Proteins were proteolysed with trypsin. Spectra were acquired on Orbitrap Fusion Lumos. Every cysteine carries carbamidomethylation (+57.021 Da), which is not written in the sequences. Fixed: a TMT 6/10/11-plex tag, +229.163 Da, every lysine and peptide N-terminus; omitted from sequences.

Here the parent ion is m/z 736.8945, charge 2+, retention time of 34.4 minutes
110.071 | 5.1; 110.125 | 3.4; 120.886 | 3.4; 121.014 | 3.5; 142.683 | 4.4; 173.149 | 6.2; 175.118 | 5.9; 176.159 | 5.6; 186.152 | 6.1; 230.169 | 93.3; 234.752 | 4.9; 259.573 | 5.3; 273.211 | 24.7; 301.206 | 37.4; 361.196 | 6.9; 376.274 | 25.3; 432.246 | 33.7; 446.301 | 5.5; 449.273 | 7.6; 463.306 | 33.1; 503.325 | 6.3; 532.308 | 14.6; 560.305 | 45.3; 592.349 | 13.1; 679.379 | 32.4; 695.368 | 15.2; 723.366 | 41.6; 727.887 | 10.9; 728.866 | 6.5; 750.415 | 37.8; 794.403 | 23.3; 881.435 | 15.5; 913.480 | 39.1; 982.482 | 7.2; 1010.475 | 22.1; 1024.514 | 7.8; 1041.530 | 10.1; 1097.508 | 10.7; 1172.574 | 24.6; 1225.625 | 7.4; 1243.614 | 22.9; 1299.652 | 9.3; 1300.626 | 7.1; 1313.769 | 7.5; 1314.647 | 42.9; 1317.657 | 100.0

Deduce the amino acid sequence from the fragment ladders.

The precursor sits at m/z 736.8945 with charge 2+, so the neutral mass is 1471.774 Da.

y ladder, read from the C-terminal end, beginning with water plus a proton (19.018):
y1 376.274: +357.256 = K(+229.16)
y2 463.306: +87.032 = S
y3 592.349: +129.043 = E
y4 679.379: +87.030 = S
y5 750.415: +71.036 = A
y6 913.480: +163.065 = Y
y7 1041.530: +128.050 = Q
y8 1172.574: +131.044 = M
Remaining mass between the last y ion and MH+: 300.21 = A with the terminal +229.16

b series (read from the N-terminus; start 1.007, a proton):
b1 301.206: +300.199 = A with the terminal +229.16
b2 432.246: +131.040 = M
b3 560.305: +128.059 = Q
b4 723.366: +163.061 = Y
b5 794.403: +71.037 = A
b6 881.435: +87.032 = S
b7 1010.475: +129.040 = E
b8 1097.508: +87.033 = S
MH+ less water exceeds the last b ion by 357.26, corresponding to K(+229.16)

The spectrum matches AMQYASESK, whose calculated mass is 1471.775 Da.

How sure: 99%
Interpreted peaks:
y1 +K 376.274
y2 +S 463.306
y3 +E 592.349
y4 +S 679.379
y5 +A 750.415
y6 +Y 913.480
y7 +Q 1041.530
y8 +M 1172.574
b1 +A 301.206
b2 +M 432.246
b3 +Q 560.305
b4 +Y 723.366
b5 +A 794.403
b6 +S 881.435
b7 +E 1010.475
b8 +S 1097.508
y7-NH3 1024.514
a1 273.211
a3 532.308
a4 695.368
a7 982.482
p-H2O^2 727.887
whole tag 230.169